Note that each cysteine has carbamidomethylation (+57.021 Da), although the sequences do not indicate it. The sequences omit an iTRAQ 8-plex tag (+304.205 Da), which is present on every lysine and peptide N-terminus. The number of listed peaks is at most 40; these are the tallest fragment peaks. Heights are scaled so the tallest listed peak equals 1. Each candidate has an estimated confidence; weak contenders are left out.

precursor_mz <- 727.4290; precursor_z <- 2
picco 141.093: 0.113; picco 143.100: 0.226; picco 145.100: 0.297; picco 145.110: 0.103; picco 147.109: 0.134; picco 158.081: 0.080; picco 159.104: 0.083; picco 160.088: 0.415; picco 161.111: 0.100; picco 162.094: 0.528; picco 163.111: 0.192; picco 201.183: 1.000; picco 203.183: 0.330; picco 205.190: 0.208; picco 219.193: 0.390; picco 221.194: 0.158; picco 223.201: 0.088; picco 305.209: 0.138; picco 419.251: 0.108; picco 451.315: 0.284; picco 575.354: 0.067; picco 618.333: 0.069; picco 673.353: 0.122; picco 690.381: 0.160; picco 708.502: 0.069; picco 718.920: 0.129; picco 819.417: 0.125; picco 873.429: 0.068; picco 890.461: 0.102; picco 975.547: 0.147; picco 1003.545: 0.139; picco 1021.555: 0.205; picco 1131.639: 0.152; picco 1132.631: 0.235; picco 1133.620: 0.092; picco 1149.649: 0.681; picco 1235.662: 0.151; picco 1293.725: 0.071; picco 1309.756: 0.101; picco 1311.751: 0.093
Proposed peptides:
1. NRDEAIK (firm, 99%)
Modified residues: only the fixed ones
Monoisotopic mass: 1452.8510 Da
Precursor mass error: -5.2 ppm
Bonds covered: 6 of 6
Source protein: Myosin-9 (MYH9, P35579)
Protein's organism: Homo sapiens
Measured neutral mass: 1452.843 Da
Order not fixed by the main ion series: none
Matched peaks: 305.21 = whole tag, 419.25 = b(1)+, 451.32 = y(1)+, 575.35 = b(2)+, 673.35 = b(3)-NH3+, 690.38 = b(3)+, 718.92 = precursor-NH3++, 819.42 = b(4)+, 873.43 = b(5)-NH3+, 890.46 = b(5)+, 975.55 = a(6)+, 1003.55 = b(6)+

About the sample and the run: Species: Homo sapiens. Enzyme: trypsin. What were the spectra measured on? Q Exactive.